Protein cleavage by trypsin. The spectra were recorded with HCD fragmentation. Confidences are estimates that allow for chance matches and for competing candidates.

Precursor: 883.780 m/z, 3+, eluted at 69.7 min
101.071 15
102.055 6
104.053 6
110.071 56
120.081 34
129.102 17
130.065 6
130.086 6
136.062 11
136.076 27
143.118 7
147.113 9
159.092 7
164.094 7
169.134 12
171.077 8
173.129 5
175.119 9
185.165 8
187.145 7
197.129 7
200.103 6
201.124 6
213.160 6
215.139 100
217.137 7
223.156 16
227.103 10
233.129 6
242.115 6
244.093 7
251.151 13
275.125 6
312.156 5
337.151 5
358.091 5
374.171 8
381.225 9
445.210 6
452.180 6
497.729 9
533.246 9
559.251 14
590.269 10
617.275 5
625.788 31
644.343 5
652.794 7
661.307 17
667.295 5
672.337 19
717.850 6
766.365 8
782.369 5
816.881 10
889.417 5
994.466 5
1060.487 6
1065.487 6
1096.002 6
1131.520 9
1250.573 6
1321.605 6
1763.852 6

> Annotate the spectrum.
  101.071 Imm-Q
  102.055 Imm-E
  110.071 Imm-H
  120.081 Imm-F
  136.076 Imm-Y
  173.129 SL-CO internal
  197.129 y2-H2O
  201.124 SL internal
  215.139 y2
  227.103 PE internal
  275.125 b2
  374.171 PEF internal
  445.210 PEFA internal
  497.729 b8^2
  533.246 b9^2
  559.251 PEFAN internal
  590.269 b10^2
  617.275 b11-NH3^2
  625.788 b11^2
  652.794 b12-NH3^2
  661.307 b12^2
  667.295 b5
  672.337 PEFANL internal
  717.850 b13^2
  766.365 b6
  782.369 b14^2
  816.881 b15-H2O^2
  1060.487 b19-NH3^2
  1065.487 b9
  1250.573 b11
  1321.605 b12
  1763.852 b16

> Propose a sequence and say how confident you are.
1) HHQTYVNNANAALESLPEFANLPV | probable, 90%

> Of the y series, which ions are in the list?
y2.

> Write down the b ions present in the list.
b2, b5, b6, b8, b9, b10, b11, b12, b13, b14 and b16.